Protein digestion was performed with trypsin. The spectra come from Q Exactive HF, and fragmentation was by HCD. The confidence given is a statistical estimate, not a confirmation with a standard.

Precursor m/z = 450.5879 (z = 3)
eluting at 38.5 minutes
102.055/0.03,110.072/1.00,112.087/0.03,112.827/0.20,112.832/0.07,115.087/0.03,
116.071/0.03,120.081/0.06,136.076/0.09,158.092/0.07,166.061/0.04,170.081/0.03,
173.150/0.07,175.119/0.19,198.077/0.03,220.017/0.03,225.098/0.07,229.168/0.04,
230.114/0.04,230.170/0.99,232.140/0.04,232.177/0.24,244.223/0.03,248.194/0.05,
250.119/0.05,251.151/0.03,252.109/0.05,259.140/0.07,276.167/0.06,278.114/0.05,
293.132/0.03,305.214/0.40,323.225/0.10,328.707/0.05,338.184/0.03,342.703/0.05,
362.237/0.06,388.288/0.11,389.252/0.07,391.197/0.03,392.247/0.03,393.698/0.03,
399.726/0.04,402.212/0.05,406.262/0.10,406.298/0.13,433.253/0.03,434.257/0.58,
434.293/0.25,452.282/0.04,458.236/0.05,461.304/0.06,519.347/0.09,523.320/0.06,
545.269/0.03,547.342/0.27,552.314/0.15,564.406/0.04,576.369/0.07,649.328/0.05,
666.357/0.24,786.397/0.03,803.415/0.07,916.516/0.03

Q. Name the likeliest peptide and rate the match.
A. (tmtpro)-EIHNYLTR (secure, 99%)

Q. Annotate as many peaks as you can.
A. E immonium 102.06, H immonium 110.07, R-NH3 immonium 112.09, Y immonium 136.08, y1-NH3 158.09, y1 175.12, int(NY-CO) 250.12, int(IH) 251.15, int(HN) 252.11, y2-NH3 259.14, y2 276.17, int(NY) 278.11, tag ion 305.21, b3++ 342.70, y3 389.25, int(NYL) 391.20, y6-NH3++ 393.70, b4++ 399.73, y6++ 402.21, a1 406.26, b1 434.26, a2 519.35, b2 547.34, y4 552.31, y5-NH3 649.33, y5 666.36, y6-NH3 786.40, y6 803.42

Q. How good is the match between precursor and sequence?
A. The m/z should be 450.5881 in theory, so the error is -0.4 ppm.

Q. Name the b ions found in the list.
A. b1, b2, b3 and b4.